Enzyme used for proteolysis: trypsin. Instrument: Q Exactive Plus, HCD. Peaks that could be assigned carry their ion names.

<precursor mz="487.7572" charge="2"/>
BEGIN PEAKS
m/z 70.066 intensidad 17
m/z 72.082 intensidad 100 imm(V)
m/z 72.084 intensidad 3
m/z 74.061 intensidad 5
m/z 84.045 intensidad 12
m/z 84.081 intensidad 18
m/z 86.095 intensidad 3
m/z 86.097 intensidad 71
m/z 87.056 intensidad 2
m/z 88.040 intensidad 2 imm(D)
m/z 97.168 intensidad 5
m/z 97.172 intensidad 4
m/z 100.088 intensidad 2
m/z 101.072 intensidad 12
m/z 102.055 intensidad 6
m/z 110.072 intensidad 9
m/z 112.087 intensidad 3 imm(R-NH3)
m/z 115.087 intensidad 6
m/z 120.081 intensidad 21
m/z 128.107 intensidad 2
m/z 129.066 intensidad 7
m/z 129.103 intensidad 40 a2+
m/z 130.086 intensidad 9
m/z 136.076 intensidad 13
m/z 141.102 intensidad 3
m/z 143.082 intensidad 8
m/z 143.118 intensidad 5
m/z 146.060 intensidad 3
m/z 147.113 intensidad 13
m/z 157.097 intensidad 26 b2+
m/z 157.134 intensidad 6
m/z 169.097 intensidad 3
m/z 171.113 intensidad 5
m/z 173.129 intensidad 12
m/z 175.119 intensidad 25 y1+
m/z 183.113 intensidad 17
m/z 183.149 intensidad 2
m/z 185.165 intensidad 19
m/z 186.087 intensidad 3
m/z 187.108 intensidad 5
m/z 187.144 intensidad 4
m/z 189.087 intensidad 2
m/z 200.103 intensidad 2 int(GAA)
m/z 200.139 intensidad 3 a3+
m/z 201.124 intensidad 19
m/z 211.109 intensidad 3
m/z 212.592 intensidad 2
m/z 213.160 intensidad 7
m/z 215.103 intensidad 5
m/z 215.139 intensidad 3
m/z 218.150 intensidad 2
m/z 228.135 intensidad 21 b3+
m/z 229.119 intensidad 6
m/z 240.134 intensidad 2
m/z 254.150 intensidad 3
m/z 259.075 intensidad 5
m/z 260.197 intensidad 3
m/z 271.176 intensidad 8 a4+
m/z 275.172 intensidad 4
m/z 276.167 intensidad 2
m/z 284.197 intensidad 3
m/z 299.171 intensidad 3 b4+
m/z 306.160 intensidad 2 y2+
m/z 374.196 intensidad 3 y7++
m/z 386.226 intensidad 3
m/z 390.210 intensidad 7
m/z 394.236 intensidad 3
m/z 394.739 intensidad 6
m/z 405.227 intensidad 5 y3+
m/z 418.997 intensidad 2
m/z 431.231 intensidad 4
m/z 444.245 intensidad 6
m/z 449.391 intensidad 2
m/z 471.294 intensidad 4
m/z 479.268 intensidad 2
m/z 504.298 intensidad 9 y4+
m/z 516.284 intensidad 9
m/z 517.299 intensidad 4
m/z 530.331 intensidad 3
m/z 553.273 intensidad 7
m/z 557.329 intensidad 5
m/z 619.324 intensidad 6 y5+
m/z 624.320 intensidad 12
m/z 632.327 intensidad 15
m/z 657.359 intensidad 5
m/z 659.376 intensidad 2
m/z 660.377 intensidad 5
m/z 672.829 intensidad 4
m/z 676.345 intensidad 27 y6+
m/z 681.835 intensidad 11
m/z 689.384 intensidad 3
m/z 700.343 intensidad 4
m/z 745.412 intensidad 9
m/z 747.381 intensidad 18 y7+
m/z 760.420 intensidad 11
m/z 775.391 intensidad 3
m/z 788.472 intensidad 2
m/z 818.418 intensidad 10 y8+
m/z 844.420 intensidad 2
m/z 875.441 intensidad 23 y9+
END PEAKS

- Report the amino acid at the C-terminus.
  Arginine, symbol R.

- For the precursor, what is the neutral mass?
  That works out to 973.500 Da: (m/z − 1.00728) × 2.

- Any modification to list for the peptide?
  None to report.

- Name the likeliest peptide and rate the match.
  VGAAGDVVMR
Confidence: 0.99

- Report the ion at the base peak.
  What appears at m/z 72.082 is imm(V), namely the immonium ion of valine.

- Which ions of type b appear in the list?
  b2, b3 and b4.

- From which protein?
  Activated Cdc42 kinase Ack (Ack, Q9VZI2), residues 446 to 455.